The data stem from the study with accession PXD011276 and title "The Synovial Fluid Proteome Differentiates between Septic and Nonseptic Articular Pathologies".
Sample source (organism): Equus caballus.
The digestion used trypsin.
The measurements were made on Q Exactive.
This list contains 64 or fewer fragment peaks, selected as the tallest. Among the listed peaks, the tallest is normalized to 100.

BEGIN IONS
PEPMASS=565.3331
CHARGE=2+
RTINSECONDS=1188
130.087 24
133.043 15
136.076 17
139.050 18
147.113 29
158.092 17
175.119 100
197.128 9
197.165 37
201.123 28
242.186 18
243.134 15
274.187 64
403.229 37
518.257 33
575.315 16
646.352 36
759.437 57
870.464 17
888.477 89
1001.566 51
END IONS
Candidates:
- KIELKDEVR - firm, 99%
Modifications: none; Calculated mass: 1128.6503 Da; Intensity explained: 73%; Residues whose order the peaks leave open: none
Peak annotations:
158.092  y1-NH3
175.119  y1
242.186  b2
243.134  internal IE
274.187  y2
403.229  y3
518.257  y4
646.352  y5
759.437  y6
870.464  y7-H2O
888.477  y7
1001.566  y8